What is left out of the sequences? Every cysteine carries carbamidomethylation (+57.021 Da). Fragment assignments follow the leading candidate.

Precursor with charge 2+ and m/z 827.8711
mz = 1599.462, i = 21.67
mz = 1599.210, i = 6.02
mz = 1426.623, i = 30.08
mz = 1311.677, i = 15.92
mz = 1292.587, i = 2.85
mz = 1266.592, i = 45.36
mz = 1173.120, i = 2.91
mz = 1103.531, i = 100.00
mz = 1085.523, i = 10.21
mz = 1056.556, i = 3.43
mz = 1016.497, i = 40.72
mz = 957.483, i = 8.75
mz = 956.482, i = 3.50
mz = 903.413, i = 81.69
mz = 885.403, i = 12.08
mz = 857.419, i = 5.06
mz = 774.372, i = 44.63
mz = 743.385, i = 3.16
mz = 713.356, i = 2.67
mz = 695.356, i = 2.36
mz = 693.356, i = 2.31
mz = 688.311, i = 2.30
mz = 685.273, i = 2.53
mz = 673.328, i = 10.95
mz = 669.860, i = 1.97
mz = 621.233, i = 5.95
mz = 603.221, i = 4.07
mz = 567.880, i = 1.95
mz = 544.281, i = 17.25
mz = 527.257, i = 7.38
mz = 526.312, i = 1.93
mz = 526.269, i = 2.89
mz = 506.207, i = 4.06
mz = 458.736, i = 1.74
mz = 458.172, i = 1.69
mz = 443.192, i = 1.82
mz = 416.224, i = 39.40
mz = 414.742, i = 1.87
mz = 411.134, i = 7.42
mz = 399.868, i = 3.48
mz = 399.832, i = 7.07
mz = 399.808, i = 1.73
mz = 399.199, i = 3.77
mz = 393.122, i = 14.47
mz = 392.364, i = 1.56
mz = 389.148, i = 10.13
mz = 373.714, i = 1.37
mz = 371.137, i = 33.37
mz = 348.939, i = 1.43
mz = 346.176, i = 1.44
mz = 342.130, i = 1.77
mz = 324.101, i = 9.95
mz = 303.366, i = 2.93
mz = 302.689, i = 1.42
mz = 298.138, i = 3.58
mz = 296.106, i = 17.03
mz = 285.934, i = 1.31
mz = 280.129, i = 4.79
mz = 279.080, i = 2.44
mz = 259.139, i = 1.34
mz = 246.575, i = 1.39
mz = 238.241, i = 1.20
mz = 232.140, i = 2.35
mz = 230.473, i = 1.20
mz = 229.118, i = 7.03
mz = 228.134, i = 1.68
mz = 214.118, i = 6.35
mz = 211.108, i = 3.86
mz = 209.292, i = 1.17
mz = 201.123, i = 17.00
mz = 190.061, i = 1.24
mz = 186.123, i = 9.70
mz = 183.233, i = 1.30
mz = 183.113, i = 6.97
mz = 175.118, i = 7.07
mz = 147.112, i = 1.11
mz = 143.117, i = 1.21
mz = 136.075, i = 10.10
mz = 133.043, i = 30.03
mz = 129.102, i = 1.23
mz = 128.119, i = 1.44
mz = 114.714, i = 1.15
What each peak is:
175.118,y1 +R
232.140,y2 +G
416.224,y4 +PS
544.281,y5 +Q
673.328,y6 +E
774.372,y7 +T
903.413,y8 +E
1016.497,y9 +I
1103.531,y10 +S
1266.592,y11 +Y
1426.623,y12 +C
229.118,b2 +EV
389.148,b3 +C
399.199,y4-17
526.269,y5-18
527.257,y5-17
885.403,y8-18
1085.523,y10-18
211.108,b2-18
371.137,b3-18
621.233,b5-18
201.123,a2
296.106,int CY-28
324.101,int CY
393.122,int CYS-18
411.134,int CYS
133.043,imm C(cam)
136.075,imm Y
Hits: {"EVCYSIETEQPSGR": "almost certain, 99%"}
Modifications: only the fixed ones; Precursor mass error: -1.7 ppm; Explained intensity: 77%; Bond coverage: 11 of 13; Precursor neutral mass: 1653.728 Da; Order not shown by the fragments: E1-V2, P11-S12

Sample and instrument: The sample was prepared from Schistosoma mansoni. Experimental condition: material: esophageal fragment of adult worm; time: adult, 45 days after mouse infection. The digestion used trypsin. Instrument | Q Exactive HF.